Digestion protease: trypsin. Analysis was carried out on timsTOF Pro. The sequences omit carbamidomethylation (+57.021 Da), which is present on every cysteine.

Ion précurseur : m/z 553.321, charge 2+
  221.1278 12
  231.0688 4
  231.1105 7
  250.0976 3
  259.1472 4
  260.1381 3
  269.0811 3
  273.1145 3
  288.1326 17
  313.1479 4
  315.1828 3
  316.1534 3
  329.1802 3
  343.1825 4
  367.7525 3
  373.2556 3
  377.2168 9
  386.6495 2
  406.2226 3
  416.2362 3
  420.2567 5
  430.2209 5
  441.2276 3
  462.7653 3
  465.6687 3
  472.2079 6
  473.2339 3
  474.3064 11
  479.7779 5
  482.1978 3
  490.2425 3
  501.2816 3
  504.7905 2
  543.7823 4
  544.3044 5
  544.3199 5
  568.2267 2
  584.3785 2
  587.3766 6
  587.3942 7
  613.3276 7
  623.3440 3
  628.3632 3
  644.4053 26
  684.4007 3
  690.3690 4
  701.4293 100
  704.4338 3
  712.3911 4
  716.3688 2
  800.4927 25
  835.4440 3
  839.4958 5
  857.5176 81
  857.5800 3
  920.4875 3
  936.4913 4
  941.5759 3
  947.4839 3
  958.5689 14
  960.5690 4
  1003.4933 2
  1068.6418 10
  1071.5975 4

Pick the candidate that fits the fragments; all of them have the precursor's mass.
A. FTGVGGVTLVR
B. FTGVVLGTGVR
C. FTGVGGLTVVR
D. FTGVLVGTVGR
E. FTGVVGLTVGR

C. b and y ions with a match: 6 for A, 4 for B, 8 for C, 4 for D and 4 for E.

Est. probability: 0.99
Fragment matches:
a2: 221.1278
b2-H2O: 231.1105
b3-H2O: 288.1326
int(GGLT): 329.1802
y3: 373.2556
y9-H2O++: 420.2567
y4: 474.3064
parent-H2O++: 544.3199
y5: 587.3942
y6: 644.4053
y7-NH3: 684.4007
y7: 701.4293
y8: 800.4927
y9-H2O: 839.4958
y9: 857.5176
y10: 958.5689